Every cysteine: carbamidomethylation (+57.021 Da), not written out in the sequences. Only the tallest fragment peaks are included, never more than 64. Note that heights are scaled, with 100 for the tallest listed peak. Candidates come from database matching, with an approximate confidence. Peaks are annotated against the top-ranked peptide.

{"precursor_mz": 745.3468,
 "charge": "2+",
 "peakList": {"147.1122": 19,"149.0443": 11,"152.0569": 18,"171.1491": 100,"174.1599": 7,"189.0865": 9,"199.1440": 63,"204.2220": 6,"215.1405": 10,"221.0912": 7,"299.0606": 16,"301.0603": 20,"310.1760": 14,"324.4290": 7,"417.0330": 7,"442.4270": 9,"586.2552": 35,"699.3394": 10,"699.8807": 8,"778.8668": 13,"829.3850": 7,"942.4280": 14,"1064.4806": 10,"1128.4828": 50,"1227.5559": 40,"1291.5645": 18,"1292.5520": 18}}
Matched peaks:
147.1122: y1
310.1760: y2
586.2552: y4
699.3394: y5
942.4280: y7
1128.4828: y9
1291.5645: y10
199.1440: b2
1227.5559: y10-CH4SO
171.1491: a2
221.0912: int. YG
Plausible peptides:
#1 VVYGENEIEM[Oxidation]YK, secure
Modifications: oxidation on M10; Calculated monoisotopic mass: 1488.6806 Da; Error: -1.1 ppm; Intensity explained: 68%; From protein: Vitellogenin-6 (vit-6, P18948); Taxon: Caenorhabditis elegans; Measured neutral mass: 1488.679 Da; Residues whose order the peaks leave open: G4-E5, N6-E7, E9-M10

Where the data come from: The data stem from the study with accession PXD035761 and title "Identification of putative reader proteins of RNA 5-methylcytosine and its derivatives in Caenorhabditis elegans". The sample was obtained from Caenorhabditis elegans. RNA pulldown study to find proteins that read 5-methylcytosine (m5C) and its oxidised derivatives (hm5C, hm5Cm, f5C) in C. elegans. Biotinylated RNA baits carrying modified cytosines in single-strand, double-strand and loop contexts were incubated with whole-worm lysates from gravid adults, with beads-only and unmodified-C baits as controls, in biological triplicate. Proteins were subjected to digestion with trypsin. The instrument in this experiment was Q Exactive. Fragment m/z values are singly charged equivalents where a charge could be assigned, and as recorded otherwise.